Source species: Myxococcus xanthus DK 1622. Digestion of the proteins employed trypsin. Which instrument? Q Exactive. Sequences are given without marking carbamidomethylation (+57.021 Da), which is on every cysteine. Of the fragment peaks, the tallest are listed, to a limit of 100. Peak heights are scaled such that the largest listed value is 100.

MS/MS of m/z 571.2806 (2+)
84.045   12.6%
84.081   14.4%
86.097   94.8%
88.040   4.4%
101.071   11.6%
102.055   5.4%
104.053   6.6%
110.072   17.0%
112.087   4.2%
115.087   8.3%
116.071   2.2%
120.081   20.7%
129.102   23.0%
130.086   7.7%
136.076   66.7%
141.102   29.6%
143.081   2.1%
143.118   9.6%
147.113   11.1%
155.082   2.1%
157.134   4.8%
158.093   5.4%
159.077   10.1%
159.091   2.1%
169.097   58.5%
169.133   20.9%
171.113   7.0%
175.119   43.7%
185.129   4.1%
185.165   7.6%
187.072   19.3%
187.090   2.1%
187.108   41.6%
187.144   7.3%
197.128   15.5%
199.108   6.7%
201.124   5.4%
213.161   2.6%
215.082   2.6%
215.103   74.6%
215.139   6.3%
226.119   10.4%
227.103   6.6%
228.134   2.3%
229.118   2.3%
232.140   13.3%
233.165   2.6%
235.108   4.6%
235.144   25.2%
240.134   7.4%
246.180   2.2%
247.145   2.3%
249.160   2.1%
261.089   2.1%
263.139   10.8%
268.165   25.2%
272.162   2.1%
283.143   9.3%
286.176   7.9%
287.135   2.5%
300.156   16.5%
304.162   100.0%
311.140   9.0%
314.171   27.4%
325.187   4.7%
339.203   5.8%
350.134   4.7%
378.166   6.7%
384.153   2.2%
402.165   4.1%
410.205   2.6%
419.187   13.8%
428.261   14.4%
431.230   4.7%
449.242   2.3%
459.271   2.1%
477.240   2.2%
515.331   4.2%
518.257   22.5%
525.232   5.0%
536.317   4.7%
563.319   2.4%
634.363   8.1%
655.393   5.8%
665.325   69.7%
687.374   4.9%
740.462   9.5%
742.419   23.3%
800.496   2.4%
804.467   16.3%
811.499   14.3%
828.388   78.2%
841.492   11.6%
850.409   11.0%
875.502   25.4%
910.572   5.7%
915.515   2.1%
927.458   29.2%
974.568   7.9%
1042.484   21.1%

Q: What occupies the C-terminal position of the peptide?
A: R = arginine.

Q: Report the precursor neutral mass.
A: 1140.547 Da. Working: subtract the proton mass 1.00728 from the m/z, then multiply by 2.

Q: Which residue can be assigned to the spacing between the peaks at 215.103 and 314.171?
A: Measured gap 99.068 versus residue mass 99.068: a match to valine (V).

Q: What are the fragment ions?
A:
y1 +R 175.119
y2 +E 304.162
y3 +D 419.187
y4 +V 518.257
y5 +F 665.325
y6 +Y 828.388
y7 +V 927.458
y8 +D 1042.484
b2 +VD 215.103
b3 +V 314.171
y1-17 158.093
y2-17 287.135
y3-17 402.165
a2 187.108
a3 286.176
int VY-28 235.144
int FV 247.145
int VY 263.139
int YF-28 283.143
int YF 311.140
int DVY 378.166
int VYF 410.205
int DVYF 525.232
immonium E-18 84.045
immonium D 88.040
immonium E 102.055
immonium R-17 112.087
immonium F 120.081
immonium Y 136.076

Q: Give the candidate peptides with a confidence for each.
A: VDVYFVDER (99%)

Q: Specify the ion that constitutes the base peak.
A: m/z 304.162 is assigned as y2, that is, the last 2 residues (ER), charge 1+.

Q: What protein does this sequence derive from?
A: 6-phosphogluconolactonase (pgl, Q1DDR0), residues 63 to 71.

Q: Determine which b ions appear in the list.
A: b2 and b3.